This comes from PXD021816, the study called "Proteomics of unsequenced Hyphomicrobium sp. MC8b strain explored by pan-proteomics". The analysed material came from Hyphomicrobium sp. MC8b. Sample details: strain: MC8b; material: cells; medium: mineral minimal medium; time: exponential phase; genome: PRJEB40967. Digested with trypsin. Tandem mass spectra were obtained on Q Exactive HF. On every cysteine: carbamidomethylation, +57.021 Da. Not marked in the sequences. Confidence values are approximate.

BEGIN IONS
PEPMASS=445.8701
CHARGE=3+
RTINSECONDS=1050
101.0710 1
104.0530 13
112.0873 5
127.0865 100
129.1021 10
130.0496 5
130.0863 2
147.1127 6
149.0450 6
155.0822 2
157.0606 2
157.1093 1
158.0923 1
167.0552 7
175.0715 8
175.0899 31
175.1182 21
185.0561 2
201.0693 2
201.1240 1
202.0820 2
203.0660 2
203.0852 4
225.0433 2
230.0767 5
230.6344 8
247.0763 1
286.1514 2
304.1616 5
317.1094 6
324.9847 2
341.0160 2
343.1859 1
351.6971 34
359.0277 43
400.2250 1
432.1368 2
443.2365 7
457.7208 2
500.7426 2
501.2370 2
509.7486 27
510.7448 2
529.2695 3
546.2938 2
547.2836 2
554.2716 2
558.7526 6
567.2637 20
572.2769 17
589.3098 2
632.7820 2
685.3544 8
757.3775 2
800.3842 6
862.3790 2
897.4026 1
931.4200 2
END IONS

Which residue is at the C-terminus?
It is arginine (R).

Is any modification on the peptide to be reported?
No, nothing to report.

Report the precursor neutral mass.
1334.588 Da. Working: subtract the proton mass 1.00728 from the m/z, then multiply by 3.

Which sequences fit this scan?
  AMDSNDIERER, 99%

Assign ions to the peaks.
175.12 [y1], 304.16 [y2], 230.63 [y3^2], 589.31 [y4], 351.70 [y5^2], 509.75 [y8^2], 567.26 [y9^2], 632.78 [y10^2], 203.09 [b2], 157.11 [y1-H2O], 158.09 [y1-NH3], 286.15 [y2-H2O], 443.24 [y3-NH3], 572.28 [y4-NH3], 685.35 [y5-NH3], 343.19 [y5-NH3^2], 800.38 [y6-NH3], 457.72 [y7-NH3^2], 500.74 [y8-H2O^2], 501.24 [y8-NH3^2], 558.75 [y9-NH3^2], 175.09 [a2], 175.07 [internal DS-CO], 185.06 [internal DS-H2O], 202.08 [internal SN], 203.07 [internal DS], 230.08 [internal ND], 247.08 [internal MD], 317.11 [internal DSN], 432.14 [internal DSND], 104.05 [imm. M], 112.09 [imm. R-NH3]

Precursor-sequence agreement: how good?
The m/z should be 445.8701 in theory, so the error is 0.0 ppm.

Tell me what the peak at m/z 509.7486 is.
The peak at m/z 509.7486 is the ion y8^2, which here means the last 8 residues (SNDIERER), charge 2+.

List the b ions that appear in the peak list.
b2.

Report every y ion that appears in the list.
y1, y2, y3, y4, y5, y8, y9 and y10.